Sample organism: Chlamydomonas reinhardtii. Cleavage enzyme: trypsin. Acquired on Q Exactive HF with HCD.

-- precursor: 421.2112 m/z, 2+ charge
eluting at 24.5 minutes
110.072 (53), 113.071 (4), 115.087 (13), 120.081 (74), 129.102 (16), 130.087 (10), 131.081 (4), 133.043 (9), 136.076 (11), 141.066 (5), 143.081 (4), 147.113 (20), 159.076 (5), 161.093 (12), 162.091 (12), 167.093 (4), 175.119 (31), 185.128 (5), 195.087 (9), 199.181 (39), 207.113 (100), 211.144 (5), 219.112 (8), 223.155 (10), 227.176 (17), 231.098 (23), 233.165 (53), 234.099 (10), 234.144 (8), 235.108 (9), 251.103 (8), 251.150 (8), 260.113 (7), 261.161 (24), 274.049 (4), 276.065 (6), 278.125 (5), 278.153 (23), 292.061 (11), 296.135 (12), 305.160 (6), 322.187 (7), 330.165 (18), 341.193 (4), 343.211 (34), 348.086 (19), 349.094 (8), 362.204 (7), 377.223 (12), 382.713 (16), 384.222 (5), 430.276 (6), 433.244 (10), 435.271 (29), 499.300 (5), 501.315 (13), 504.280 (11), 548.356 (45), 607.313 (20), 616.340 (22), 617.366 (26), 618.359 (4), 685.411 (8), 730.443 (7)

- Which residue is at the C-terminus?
  Residue: lysine (K).

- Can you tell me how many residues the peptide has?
  Peptide length = 7 residues.

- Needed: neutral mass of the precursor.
  That works out to 840.408 Da: (m/z − 1.00728) × 2.

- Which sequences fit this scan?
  {"SFTEVMK": 0.90}

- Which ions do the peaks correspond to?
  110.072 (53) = ?, 113.071 (4) = ?, 115.087 (13) = ?, 120.081 (74) = imm F, 129.102 (16) = y1-H2O+, 130.087 (10) = y1-NH3+, 131.081 (4) = ?, 133.043 (9) = ?, 136.076 (11) = ?, 141.066 (5) = ?, 143.081 (4) = ?, 147.113 (20) = y1+, 159.076 (5) = ?, 161.093 (12) = ?, 162.091 (12) = ?, 167.093 (4) = ?, 175.119 (31) = ?, 185.128 (5) = ?, 195.087 (9) = ?, 199.181 (39) = ?, 207.113 (100) = a2+, 211.144 (5) = ?, 219.112 (8) = ?, 223.155 (10) = ?, 227.176 (17) = ?, 231.098 (23) = ?, 233.165 (53) = ?, 234.099 (10) = ?, 234.144 (8) = ?, 235.108 (9) = b2+, 251.103 (8) = ?, 251.150 (8) = ?, 260.113 (7) = ?, 261.161 (24) = ?, 274.049 (4) = ?, 276.065 (6) = ?, 278.125 (5) = ?, 278.153 (23) = y2+, 292.061 (11) = ?, 296.135 (12) = ?, 305.160 (6) = ?, 322.187 (7) = ?, 330.165 (18) = internal TEV, 341.193 (4) = ?, 343.211 (34) = ?, 348.086 (19) = ?, 349.094 (8) = ?, 362.204 (7) = ?, 377.223 (12) = y3+, 382.713 (16) = ?, 384.222 (5) = ?, 430.276 (6) = ?, 433.244 (10) = ?, 435.271 (29) = ?, 499.300 (5) = ?, 501.315 (13) = ?, 504.280 (11) = ?, 548.356 (45) = ?, 607.313 (20) = y5+, 616.340 (22) = ?, 617.366 (26) = ?, 618.359 (4) = ?, 685.411 (8) = ?, 730.443 (7) = ?

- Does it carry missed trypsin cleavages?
  No, none.

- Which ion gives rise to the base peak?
  The peak at m/z 207.113 belongs to a2+, i.e. the first 2 residues (SF), charge 1+, minus CO.

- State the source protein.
  Uncharacterized protein (CHLRE_17g721250v5, A0A2K3CQB1), residues 8 to 14.

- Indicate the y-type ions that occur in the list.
  y1, y2, y3 and y5.